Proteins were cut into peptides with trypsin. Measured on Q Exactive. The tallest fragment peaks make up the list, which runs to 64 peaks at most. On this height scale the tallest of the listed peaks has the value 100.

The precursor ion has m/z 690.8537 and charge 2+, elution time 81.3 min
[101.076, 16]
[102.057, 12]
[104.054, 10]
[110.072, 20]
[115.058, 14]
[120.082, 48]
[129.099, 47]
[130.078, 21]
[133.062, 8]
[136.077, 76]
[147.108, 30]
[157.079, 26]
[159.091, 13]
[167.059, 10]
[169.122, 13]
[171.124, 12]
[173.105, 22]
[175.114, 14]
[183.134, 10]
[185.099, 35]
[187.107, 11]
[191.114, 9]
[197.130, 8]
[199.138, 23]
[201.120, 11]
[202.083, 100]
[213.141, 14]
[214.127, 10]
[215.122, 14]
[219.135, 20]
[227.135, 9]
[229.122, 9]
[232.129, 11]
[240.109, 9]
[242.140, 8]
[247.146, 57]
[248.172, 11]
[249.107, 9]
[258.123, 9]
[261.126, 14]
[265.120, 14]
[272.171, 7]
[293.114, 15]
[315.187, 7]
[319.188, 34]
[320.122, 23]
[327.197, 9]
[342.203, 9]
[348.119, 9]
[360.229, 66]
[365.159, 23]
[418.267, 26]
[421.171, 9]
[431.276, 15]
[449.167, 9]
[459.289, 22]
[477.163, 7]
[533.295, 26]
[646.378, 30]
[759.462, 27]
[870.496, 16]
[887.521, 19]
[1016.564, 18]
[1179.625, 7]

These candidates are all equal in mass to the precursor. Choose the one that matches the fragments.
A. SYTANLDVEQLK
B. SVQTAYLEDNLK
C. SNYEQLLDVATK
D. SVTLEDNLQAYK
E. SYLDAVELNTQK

C - SNYEQLLDVATK. Number of matched b and y ions: 0 for A, 1 for B, 8 for C, 1 for D and 0 for E.

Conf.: near certain
Peak assignments:
202.08  b2
136.08  imm Y
646.38  y6
759.46  y7
418.27  y4
533.30  y5
887.52  y8
1016.56  y9
870.50  y8-NH3
348.12  b3-NH3
421.17  int. YEQ
342.20  int. LLD
1179.63  y10
477.16  b4-NH3